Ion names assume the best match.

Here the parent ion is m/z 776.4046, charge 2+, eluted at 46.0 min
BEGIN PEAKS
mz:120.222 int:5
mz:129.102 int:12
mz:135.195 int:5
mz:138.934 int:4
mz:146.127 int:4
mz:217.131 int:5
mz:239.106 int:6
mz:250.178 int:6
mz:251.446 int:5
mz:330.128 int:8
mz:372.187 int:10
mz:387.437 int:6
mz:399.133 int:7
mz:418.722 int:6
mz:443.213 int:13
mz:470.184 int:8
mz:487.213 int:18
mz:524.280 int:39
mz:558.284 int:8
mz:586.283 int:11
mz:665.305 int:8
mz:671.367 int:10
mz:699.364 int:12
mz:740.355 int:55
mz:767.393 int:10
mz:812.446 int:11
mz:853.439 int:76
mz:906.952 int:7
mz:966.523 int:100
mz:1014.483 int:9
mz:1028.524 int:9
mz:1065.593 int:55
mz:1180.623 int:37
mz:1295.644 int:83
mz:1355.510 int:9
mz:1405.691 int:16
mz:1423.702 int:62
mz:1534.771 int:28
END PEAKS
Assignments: {"966.523": "y8", "1295.644": "y11", "853.439": "y7", "1423.702": "y12", "740.355": "y6", "1065.593": "y9", "524.280": "y4", "1180.623": "y10", "487.213": "b4", "1405.691": "y12-H2O", "443.213": "int DDVL", "699.364": "b6", "586.283": "b5", "812.446": "b7", "671.367": "a6", "767.393": "parent-H2O^2", "372.187": "b3", "1028.524": "b9", "330.128": "int DDV", "558.284": "a5", "470.184": "b4-NH3"}
Assignment: KQDDVLLTDTTFR
Probability: 0.99
Next best: none in contention
Calculated mass: 1550.7940 Da
Mass error: +0.4 ppm
Protein: Pyruvate carboxylase (pycA, A0A0H3JRU9)
Protein positions: 529-541
Protein's organism: Staphylococcus aureus
Observed mass: 1550.795 Da
Stretches of unproven order: T8-D9, T10-R13

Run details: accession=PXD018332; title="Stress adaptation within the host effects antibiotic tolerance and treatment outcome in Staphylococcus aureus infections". Species sampled: Staphylococcus aureus. The sample: extract: insoluble protein fraction, trypsin digest. Cleaved with trypsin. The instrument was Q Exactive.